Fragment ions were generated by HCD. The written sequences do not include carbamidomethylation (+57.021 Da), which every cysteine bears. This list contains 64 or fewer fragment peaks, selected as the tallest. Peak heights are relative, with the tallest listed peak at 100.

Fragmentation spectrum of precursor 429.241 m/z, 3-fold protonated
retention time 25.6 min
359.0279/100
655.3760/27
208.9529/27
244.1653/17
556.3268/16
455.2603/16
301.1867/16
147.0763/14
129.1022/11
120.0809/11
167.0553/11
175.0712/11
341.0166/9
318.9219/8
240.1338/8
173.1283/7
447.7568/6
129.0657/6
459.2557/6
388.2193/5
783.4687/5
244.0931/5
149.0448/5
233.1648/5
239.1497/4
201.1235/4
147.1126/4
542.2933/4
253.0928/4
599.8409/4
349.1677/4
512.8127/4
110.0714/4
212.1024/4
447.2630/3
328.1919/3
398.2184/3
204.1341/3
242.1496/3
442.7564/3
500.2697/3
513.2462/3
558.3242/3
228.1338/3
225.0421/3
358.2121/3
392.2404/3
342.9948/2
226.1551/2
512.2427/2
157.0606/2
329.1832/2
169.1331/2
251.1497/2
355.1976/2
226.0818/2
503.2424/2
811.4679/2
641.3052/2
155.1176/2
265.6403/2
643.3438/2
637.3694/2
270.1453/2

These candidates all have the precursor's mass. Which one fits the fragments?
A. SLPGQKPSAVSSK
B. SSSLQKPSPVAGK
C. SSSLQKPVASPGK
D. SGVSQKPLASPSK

The answer is SSSLQKPVASPGK, option C.

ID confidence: 0.99
Matched peaks:
m/z 129.10: y_1-H2O
m/z 147.08: a_2
m/z 147.11: y_1
m/z 157.06: b_2-H2O
m/z 175.07: b_2
m/z 204.13: y_2
m/z 244.09: b_3-H2O
m/z 301.19: y_3
m/z 328.19: y_7++
m/z 329.18: internal SLQ
m/z 355.20: internal PVAS
m/z 388.22: y_4
m/z 392.24: y_8++
m/z 447.26: y_9-H2O++
m/z 447.76: y_9-NH3++
m/z 459.26: y_5
m/z 503.24: b_5
m/z 512.81: y_10++
m/z 556.33: y_11++
m/z 558.32: y_6
m/z 599.84: y_12++
m/z 637.37: y_7-H2O
m/z 655.38: y_7
m/z 783.47: y_8